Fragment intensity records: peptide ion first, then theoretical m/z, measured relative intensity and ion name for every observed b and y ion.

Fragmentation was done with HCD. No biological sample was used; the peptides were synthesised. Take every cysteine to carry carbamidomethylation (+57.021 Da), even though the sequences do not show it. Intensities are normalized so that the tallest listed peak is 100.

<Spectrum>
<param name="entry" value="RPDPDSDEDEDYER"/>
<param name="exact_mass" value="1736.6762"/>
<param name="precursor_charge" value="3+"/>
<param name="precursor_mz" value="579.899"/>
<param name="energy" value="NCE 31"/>
<peakList>
<pt productMz="175.119" intensity="59.0" annotation="y1+"/>
<pt productMz="254.161" intensity="51.0" annotation="b2+"/>
<pt productMz="304.162" intensity="22.0" annotation="y2+"/>
<pt productMz="369.188" intensity="81.0" annotation="b3+"/>
<pt productMz="467.225" intensity="76.0" annotation="y3+"/>
<pt productMz="581.268" intensity="56.0" annotation="b5+"/>
<pt productMz="582.252" intensity="100.0" annotation="y4+"/>
<pt productMz="668.300" intensity="34.0" annotation="b6+"/>
<pt productMz="711.294" intensity="72.0" annotation="y5+"/>
<pt productMz="783.327" intensity="83.0" annotation="b7+"/>
<pt productMz="826.321" intensity="92.0" annotation="y6+"/>
<pt productMz="912.369" intensity="21.0" annotation="b8+"/>
<pt productMz="955.364" intensity="32.0" annotation="y7+"/>
<pt productMz="1027.396" intensity="22.0" annotation="b9+"/>
<pt productMz="1070.391" intensity="9.0" annotation="y8+"/>
</peakList>
</Spectrum>

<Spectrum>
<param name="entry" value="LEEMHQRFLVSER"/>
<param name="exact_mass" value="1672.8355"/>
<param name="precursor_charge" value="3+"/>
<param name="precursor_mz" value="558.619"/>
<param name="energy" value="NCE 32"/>
<peakList>
<pt productMz="175.119" intensity="12.0" annotation="y1+"/>
<pt productMz="243.134" intensity="23.0" annotation="b2+"/>
<pt productMz="372.177" intensity="9.0" annotation="b3+"/>
<pt productMz="391.194" intensity="4.0" annotation="y3+"/>
<pt productMz="453.761" intensity="5.0" annotation="y7++"/>
<pt productMz="462.721" intensity="4.0" annotation="b7++"/>
<pt productMz="490.262" intensity="7.0" annotation="y4+"/>
<pt productMz="517.791" intensity="20.0" annotation="y8++"/>
<pt productMz="536.256" intensity="3.0" annotation="b8++"/>
<pt productMz="586.320" intensity="28.0" annotation="y9++"/>
<pt productMz="592.798" intensity="3.0" annotation="b9++"/>
<pt productMz="603.346" intensity="4.0" annotation="y5+"/>
<pt productMz="642.332" intensity="3.0" annotation="b10++"/>
<pt productMz="651.840" intensity="34.0" annotation="y10++"/>
<pt productMz="716.362" intensity="100.0" annotation="y11++"/>
<pt productMz="750.414" intensity="5.0" annotation="y6+"/>
<pt productMz="780.883" intensity="75.0" annotation="y12++"/>
</peakList>
</Spectrum>

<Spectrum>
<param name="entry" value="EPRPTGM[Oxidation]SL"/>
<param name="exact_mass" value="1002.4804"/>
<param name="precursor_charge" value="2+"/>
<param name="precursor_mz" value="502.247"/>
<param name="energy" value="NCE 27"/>
<peakList>
<pt productMz="132.102" intensity="30.5" annotation="y1+"/>
<pt productMz="219.134" intensity="100.0" annotation="y2+"/>
<pt productMz="366.169" intensity="4.2" annotation="y3+"/>
<pt productMz="383.204" intensity="9.5" annotation="b3+"/>
<pt productMz="393.184" intensity="7.4" annotation="b7++"/>
<pt productMz="423.191" intensity="3.2" annotation="y4+"/>
<pt productMz="436.700" intensity="9.5" annotation="b8++"/>
<pt productMz="437.726" intensity="7.4" annotation="y8++"/>
<pt productMz="581.304" intensity="5.3" annotation="b5+"/>
<pt productMz="638.326" intensity="8.4" annotation="b6+"/>
<pt productMz="777.392" intensity="3.2" annotation="y7+"/>
<pt productMz="785.361" intensity="47.4" annotation="b7+"/>
<pt productMz="872.393" intensity="20.0" annotation="b8+"/>
<pt productMz="874.445" intensity="1.1" annotation="y8+"/>
</peakList>
</Spectrum>

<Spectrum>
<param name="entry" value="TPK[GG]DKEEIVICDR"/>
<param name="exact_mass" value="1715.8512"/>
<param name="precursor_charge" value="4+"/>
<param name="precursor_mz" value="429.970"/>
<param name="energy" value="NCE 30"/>
<peakList>
<pt productMz="175.119" intensity="19.0" annotation="y1+"/>
<pt productMz="199.108" intensity="4.0" annotation="b2+"/>
<pt productMz="225.592" intensity="3.0" annotation="y3++"/>
<pt productMz="282.134" intensity="7.0" annotation="y4++"/>
<pt productMz="290.146" intensity="10.0" annotation="y2+"/>
<pt productMz="407.209" intensity="4.0" annotation="b6++"/>
<pt productMz="441.246" intensity="4.0" annotation="b3+"/>
<pt productMz="450.177" intensity="100.0" annotation="y3+"/>
<pt productMz="471.730" intensity="18.0" annotation="b7++"/>
<pt productMz="528.272" intensity="25.0" annotation="b8++"/>
<pt productMz="563.261" intensity="75.0" annotation="y4+"/>
<pt productMz="577.806" intensity="5.0" annotation="b9++"/>
<pt productMz="662.329" intensity="10.0" annotation="y5+"/>
<pt productMz="684.367" intensity="2.0" annotation="b5+"/>
<pt productMz="813.410" intensity="3.0" annotation="b6+"/>
<pt productMz="942.453" intensity="13.0" annotation="b7+"/>
<pt productMz="1055.537" intensity="6.0" annotation="b8+"/>
</peakList>
</Spectrum>